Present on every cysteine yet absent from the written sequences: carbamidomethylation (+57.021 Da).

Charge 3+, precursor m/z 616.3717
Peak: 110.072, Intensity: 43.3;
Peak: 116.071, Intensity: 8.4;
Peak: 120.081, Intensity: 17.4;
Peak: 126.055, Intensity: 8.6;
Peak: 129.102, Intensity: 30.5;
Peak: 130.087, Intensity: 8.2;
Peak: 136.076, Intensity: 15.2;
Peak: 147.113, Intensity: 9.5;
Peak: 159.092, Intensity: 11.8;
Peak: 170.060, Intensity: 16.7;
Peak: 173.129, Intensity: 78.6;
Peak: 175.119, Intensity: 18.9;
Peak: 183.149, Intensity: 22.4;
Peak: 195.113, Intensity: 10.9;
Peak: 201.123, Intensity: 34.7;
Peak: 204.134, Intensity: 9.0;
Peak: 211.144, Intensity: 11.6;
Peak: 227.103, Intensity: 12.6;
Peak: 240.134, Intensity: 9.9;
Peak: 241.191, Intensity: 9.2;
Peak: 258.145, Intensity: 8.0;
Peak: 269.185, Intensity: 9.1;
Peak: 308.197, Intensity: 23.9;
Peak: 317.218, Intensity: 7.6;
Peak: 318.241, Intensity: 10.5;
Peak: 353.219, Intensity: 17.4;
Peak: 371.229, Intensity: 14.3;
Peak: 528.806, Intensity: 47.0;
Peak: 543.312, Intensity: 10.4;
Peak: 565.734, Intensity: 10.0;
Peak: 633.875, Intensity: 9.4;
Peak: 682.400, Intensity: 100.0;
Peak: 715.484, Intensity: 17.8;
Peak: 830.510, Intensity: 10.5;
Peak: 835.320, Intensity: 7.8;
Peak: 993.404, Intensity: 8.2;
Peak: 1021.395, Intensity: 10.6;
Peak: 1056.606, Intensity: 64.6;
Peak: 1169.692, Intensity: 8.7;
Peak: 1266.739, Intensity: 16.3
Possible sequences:
1. SILGLPPLPEDSIKVIR | 95%
PTMs: none
Molecular formula: C85H147N21O24
Monoisotopic mass: 1846.0928 Da
Matched intensity: 65%
Backbone bonds with an ion: 9 of 16
Protein match: Striatin-interacting protein 1 (STRIP1, Q5VSL9)
Residues: 313-329
Taxon: Homo sapiens
Measured neutral mass: 1846.093 Da
Peaks accounted for:
Peak: 110.072, Intensity: 43.3 n/a;
Peak: 116.071, Intensity: 8.4 n/a;
Peak: 120.081, Intensity: 17.4 n/a;
Peak: 126.055, Intensity: 8.6 n/a;
Peak: 129.102, Intensity: 30.5 n/a;
Peak: 130.087, Intensity: 8.2 n/a;
Peak: 136.076, Intensity: 15.2 n/a;
Peak: 147.113, Intensity: 9.5 n/a;
Peak: 159.092, Intensity: 11.8 n/a;
Peak: 170.060, Intensity: 16.7 n/a;
Peak: 173.129, Intensity: 78.6 a2;
Peak: 175.119, Intensity: 18.9 y1;
Peak: 183.149, Intensity: 22.4 internal LP-28;
Peak: 195.113, Intensity: 10.9 internal PP;
Peak: 201.123, Intensity: 34.7 b2;
Peak: 204.134, Intensity: 9.0 n/a;
Peak: 211.144, Intensity: 11.6 internal LP;
Peak: 227.103, Intensity: 12.6 internal PE;
Peak: 240.134, Intensity: 9.9 n/a;
Peak: 241.191, Intensity: 9.2 n/a;
Peak: 258.145, Intensity: 8.0 n/a;
Peak: 269.185, Intensity: 9.1 n/a;
Peak: 308.197, Intensity: 23.9 internal LPP;
Peak: 317.218, Intensity: 7.6 n/a;
Peak: 318.241, Intensity: 10.5 n/a;
Peak: 353.219, Intensity: 17.4 b4-18;
Peak: 371.229, Intensity: 14.3 b4;
Peak: 528.806, Intensity: 47.0 y9^2;
Peak: 543.312, Intensity: 10.4 n/a;
Peak: 565.734, Intensity: 10.0 n/a;
Peak: 633.875, Intensity: 9.4 y11^2;
Peak: 682.400, Intensity: 100.0 y12^2;
Peak: 715.484, Intensity: 17.8 y6;
Peak: 830.510, Intensity: 10.5 y7;
Peak: 835.320, Intensity: 7.8 n/a;
Peak: 993.404, Intensity: 8.2 n/a;
Peak: 1021.395, Intensity: 10.6 n/a;
Peak: 1056.606, Intensity: 64.6 y9;
Peak: 1169.692, Intensity: 8.7 y10;
Peak: 1266.739, Intensity: 16.3 y11

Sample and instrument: Organism: Homo sapiens. Conditions of this sample: material: peripheral blood mononuclear cells; treatment: untreated control; extract: nuclear proteins; method: Q Exactive LC-MS/MS. The digestion used trypsin. Peptide fragmentation: HCD.